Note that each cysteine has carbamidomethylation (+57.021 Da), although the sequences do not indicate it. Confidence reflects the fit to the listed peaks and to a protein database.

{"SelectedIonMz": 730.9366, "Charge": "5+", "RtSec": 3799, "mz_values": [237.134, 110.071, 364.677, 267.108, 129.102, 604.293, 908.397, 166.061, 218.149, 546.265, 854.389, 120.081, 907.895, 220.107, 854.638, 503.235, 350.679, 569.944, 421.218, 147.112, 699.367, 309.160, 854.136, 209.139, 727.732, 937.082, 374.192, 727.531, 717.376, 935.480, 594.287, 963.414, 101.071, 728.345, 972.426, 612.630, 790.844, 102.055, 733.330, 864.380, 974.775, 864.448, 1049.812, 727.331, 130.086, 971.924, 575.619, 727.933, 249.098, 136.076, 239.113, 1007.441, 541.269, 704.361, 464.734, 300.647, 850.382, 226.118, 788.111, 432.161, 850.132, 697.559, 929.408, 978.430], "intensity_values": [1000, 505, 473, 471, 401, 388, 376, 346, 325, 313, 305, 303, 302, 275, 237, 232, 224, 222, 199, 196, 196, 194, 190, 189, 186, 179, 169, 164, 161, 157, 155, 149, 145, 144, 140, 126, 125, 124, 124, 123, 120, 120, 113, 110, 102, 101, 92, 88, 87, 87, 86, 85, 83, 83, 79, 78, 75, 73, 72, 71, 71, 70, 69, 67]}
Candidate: VHHEPQLSDKVHNDAQSFDYDHDAFLGAEEAK at M+1
ID confidence: 85%
Modifications: none | Chemical formula: C159H229N45O55 | Monoisotopic mass: 3648.6506 Da | Protein match: Calumenin (CALU, O43852) | Precursor neutral mass: 3649.647 Da (M+1 peak) | Order not shown by the fragments: V1-H2, D9-H12, N13-D14, Y20-D21, H22-D23, G27-E30
Explained peaks: imm. Q = 101.07, imm. E = 102.06, imm. H = 110.07, imm. F = 120.08, y1-18 = 129.10, y1-17 = 130.09, imm. Y = 136.08, y1 = 147.11, a2 = 209.14, y2 = 218.15, int PQ = 226.12, b2 = 237.13, int HE-28 = 239.11, int HE-18 = 249.10, int HE = 267.11, b5(2+) = 300.65, y7-17(2+) = 350.68, b6(2+) = 364.68, b3 = 374.19, b7(2+) = 421.22, b8(2+) = 464.73, b4 = 503.24, b14(3+) = 546.27, b15(3+) = 569.94, y11(2+) = 594.29, y6 = 604.29, b16(3+) = 612.63, y7-18 = 699.37, b12(2+) = 704.36, y7 = 717.38, prec-17(5+) = 727.33, prec-17(5+) isotope = 727.53, prec-17(5+) 2nd isotope = 727.73, prec-17(5+) 3rd isotope = 727.93, b6 = 728.35, y13(2+) = 733.33, y14(2+) = 790.84, y15(2+) = 864.38, y8 = 864.45, y16(2+) = 907.90, y16(2+) isotope = 908.40, b24(3+) = 929.41, y9 = 935.48, y25(3+) = 937.08, y17-17(2+) = 963.41, y17(2+) = 971.92, y17(2+) isotope = 972.43, y26(3+) = 974.78, b25(3+) = 978.43, y18(2+) = 1007.44, y28(3+) = 1049.81

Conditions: Taxonomy: Homo sapiens. Sample conditions: method: strong cation exchange fractionation; extract: strong cation exchange peptide fraction; fraction: SCX fraction X. Digested with trypsin. Acquired with HCD fragmentation.